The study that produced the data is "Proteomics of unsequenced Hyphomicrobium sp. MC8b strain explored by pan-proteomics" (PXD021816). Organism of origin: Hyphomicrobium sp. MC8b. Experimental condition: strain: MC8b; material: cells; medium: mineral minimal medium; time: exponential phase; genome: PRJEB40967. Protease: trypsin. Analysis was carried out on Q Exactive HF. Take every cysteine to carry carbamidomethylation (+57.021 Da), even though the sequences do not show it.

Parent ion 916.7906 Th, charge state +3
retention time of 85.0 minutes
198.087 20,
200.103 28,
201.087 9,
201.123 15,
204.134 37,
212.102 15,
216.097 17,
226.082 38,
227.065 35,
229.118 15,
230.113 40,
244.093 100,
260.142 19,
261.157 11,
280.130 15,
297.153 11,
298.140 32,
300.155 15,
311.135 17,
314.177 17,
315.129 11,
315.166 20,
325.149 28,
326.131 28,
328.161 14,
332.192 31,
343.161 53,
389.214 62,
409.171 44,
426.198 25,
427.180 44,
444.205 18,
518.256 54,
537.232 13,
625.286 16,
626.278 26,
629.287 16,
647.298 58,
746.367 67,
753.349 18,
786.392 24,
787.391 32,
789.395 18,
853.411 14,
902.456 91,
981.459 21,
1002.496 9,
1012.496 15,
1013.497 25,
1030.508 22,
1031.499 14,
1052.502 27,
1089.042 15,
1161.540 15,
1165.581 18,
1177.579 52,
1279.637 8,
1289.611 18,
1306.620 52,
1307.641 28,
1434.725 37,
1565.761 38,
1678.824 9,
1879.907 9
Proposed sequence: QDVTQAQVEALMKEFQGVVEEGQGK
Probability: 0.99
Modified residues: none
Chemical formula: C117H190N32O42S
Calculated mass: 2747.3436 Da
Precursor mass error: +2.3 ppm
Bond coverage: 16 of 24
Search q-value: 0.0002
Order not fixed by the main ion series: Q1-D2, A6-L11, G17-V18, G24-K25
Marked peaks:
200.103 → QA internal
201.087 → EA internal
201.123 → VT internal
204.134 → y2
212.102 → TQ-H2O internal
216.097 → a2
226.082 → b2-H2O
227.065 → b2-NH3
229.118 → VE internal
230.113 → TQ internal
244.093 → b2
260.142 → MK internal
300.155 → VEA internal
315.129 → EGQ internal
315.166 → a3
325.149 → b3-H2O
326.131 → b3-NH3
328.161 → QAQ internal
332.192 → y3
343.161 → b3
389.214 → y4
426.198 → b4-H2O
427.180 → b4-NH3
444.205 → b4
518.256 → y5
626.278 → b6-NH3
629.287 → y6-H2O
647.298 → y6
746.367 → y7
753.349 → b7-H2O
786.392 → b14++
853.411 → b8-NH3
902.456 → y9
981.459 → b9-H2O
1012.496 → y10-H2O
1013.497 → y10-NH3
1030.508 → y10
1052.502 → b10-H2O
1089.042 → y20++
1165.581 → b11-H2O
1177.579 → y11
1306.620 → y12
1434.725 → y13
1565.761 → y14